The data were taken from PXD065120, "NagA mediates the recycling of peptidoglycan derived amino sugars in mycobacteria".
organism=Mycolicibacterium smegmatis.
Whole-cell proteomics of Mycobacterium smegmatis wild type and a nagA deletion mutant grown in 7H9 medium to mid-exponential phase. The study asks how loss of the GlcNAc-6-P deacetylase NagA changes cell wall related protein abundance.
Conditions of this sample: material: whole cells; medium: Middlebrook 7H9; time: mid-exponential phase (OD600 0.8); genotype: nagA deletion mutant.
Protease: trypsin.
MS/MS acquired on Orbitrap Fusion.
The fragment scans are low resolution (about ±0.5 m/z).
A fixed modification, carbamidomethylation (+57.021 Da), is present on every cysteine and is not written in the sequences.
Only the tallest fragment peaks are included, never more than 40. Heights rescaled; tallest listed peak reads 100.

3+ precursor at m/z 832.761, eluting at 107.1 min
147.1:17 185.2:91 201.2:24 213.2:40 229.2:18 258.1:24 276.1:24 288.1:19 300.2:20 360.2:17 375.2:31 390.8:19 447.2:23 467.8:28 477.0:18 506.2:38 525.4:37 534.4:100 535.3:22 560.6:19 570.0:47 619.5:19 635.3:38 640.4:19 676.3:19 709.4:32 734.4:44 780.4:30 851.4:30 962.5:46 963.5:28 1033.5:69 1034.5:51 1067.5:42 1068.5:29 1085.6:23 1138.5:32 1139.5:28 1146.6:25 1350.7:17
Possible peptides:
1. VLPPHDYVAATDAIAEVVEMVEK 99%
PTMs: none
Molecular formula: C112H178N26O36S
Monoisotopic mass: 2495.2618 Da
Cleavages seen: 11 of 22
From protein: L-cysteine:1D-myo-inositol 2-amino-2-deoxy-alpha-D-glucopyranoside ligase (mshC, A0QZY0)
Protein positions: 120-142
Species: Mycolicibacterium smegmatis
Measured neutral mass: 2495.261 Da
Assignments:
147.1 17 y_1
185.2 91 a_2
201.2 24 unassigned
213.2 40 b_2
229.2 18 unassigned
258.1 24 y_2-H2O
276.1 24 y_2
288.1 19 unassigned
300.2 20 unassigned
360.2 17 unassigned
375.2 31 y_3
390.8 19 unassigned
447.2 23 unassigned
467.8 28 unassigned
477.0 18 unassigned
506.2 38 y_4
525.4 37 unassigned
534.4 100 unassigned
535.3 22 unassigned
560.6 19 unassigned
570.0 47 unassigned
619.5 19 unassigned
635.3 38 y_5
640.4 19 b_12²⁺
676.3 19 b_13²⁺
709.4 32 unassigned
734.4 44 y_6
780.4 30 unassigned
851.4 30 unassigned
962.5 46 y_8
963.5 28 y_8 13C
1033.5 69 y_9
1034.5 51 y_9 13C
1067.5 42 unassigned
1068.5 29 unassigned
1085.6 23 unassigned
1138.5 32 unassigned
1139.5 28 unassigned
1146.6 25 y_10
1350.7 17 b_13